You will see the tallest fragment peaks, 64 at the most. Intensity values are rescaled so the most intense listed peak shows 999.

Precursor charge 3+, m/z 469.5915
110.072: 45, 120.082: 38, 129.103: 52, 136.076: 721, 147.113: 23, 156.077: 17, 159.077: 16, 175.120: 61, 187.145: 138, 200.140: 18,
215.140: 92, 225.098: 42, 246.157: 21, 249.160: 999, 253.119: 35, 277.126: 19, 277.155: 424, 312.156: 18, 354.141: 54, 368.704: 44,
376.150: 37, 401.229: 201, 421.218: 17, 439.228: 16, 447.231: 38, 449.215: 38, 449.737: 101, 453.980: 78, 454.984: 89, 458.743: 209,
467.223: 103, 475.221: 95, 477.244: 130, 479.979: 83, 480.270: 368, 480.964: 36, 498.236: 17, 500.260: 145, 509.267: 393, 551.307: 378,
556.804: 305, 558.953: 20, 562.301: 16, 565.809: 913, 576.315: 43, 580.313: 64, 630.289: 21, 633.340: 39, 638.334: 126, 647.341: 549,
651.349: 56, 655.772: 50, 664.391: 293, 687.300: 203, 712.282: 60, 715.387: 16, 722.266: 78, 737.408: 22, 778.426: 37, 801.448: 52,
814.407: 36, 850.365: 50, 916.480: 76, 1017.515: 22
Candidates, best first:
- IYLTN[Deamidated]HIAPHAR (99%)
Precursor mass error: +4.3 ppm
Share of listed intensity explained: 78%
Bond coverage: 10 of 11
Source protein: DNA-binding protein Ikaros (IKZF1, Q13422)
Residues: 412-423
Measured neutral mass: 1405.753 Da
Fragment ions:
110.072: 45 = immonium H, 120.082: 38 = none, 129.103: 52 = none, 136.076: 721 = immonium Y, 147.113: 23 = none, 156.077: 17 = none, 159.077: 16 = none, 175.120: 61 = y1, 187.145: 138 = internal-LT-CO, 200.140: 18 = none,
215.140: 92 = internal-LT, 225.098: 42 = none, 246.157: 21 = y2, 249.160: 999 = a2, 253.119: 35 = none, 277.126: 19 = none, 277.155: 424 = b2, 312.156: 18 = none, 354.141: 54 = internal-TN[Deamidated]H, 368.704: 44 = none,
376.150: 37 = none, 401.229: 201 = y7++, 421.218: 17 = none, 439.228: 16 = none, 447.231: 38 = none, 449.215: 38 = none, 449.737: 101 = none, 453.980: 78 = none, 454.984: 89 = none, 458.743: 209 = y8++,
467.223: 103 = internal-LTN[Deamidated]H, 475.221: 95 = none, 477.244: 130 = none, 479.979: 83 = none, 480.270: 368 = y4, 480.964: 36 = none, 498.236: 17 = none, 500.260: 145 = y9-H2O++, 509.267: 393 = y9++, 551.307: 378 = y5,
556.804: 305 = y10-H2O++, 558.953: 20 = none, 562.301: 16 = none, 565.809: 913 = y10++, 576.315: 43 = none, 580.313: 64 = none, 630.289: 21 = none, 633.340: 39 = none, 638.334: 126 = y11-H2O++, 647.341: 549 = y11++,
651.349: 56 = none, 655.772: 50 = none, 664.391: 293 = y6, 687.300: 203 = none, 712.282: 60 = none, 715.387: 16 = none, 722.266: 78 = none, 737.408: 22 = none, 778.426: 37 = none, 801.448: 52 = y7,
814.407: 36 = none, 850.365: 50 = none, 916.480: 76 = y8, 1017.515: 22 = none

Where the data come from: The sample was obtained from Homo sapiens. Fragmentation technique: HCD.